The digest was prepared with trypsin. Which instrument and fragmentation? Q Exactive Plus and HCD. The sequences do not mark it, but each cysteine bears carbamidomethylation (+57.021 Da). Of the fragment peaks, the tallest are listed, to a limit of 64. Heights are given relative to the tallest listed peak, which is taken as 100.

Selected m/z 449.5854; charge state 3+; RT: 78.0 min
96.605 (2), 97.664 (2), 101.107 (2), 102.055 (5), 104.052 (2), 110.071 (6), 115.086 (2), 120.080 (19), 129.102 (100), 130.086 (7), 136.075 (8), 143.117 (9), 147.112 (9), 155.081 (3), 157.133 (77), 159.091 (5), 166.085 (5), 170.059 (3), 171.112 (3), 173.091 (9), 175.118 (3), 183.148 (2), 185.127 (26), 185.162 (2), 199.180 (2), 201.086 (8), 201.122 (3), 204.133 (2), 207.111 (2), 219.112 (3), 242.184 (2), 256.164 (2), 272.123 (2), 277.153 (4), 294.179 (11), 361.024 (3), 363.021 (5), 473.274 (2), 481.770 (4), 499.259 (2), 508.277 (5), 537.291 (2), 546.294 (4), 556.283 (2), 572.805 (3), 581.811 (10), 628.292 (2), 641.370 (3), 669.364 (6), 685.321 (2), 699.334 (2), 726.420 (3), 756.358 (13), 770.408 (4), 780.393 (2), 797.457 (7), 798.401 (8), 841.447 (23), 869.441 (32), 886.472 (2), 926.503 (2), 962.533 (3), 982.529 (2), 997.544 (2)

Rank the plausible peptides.
ALAEAAREAGLKF
Match confidence: almost certain, 99%

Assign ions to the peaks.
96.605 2 ?
97.664 2 ?
101.107 2 K immonium
102.055 5 E immonium
104.052 2 ?
110.071 6 ?
115.086 2 ?
120.080 19 F immonium
129.102 100 ?
130.086 7 ?
136.075 8 ?
143.117 9 ?
147.112 9 ?
155.081 3 ?
157.133 77 a2+
159.091 5 ?
166.085 5 y1+
170.059 3 ?
171.112 3 ?
173.091 9 ?
175.118 3 ?
183.148 2 ?
185.127 26 b2+
185.162 2 ?
199.180 2 ?
201.086 8 ?
201.122 3 ?
204.133 2 y3++
207.111 2 ?
219.112 3 ?
242.184 2 ?
256.164 2 b3+
272.123 2 internal AEA
277.153 4 y2-NH3+
294.179 11 y2+
361.024 3 ?
363.021 5 ?
473.274 2 ?
481.770 4 y9++
499.259 2 ?
508.277 5 ?
537.291 2 y10-H2O++
546.294 4 y10++
556.283 2 ?
572.805 3 y11-H2O++
581.811 10 y11++
628.292 2 ?
641.370 3 ?
669.364 6 ?
685.321 2 ?
699.334 2 ?
726.420 3 ?
756.358 13 ?
770.408 4 ?
780.393 2 ?
797.457 7 ?
798.401 8 ?
841.447 23 ?
869.441 32 ?
886.472 2 ?
926.503 2 ?
962.533 3 y9+
982.529 2 ?
997.544 2 ?

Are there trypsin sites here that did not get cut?
Total missed: 2 (after R7 and K12).

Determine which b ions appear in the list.
b2 and b3.

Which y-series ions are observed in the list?
y1, y2, y3, y9, y10 and y11.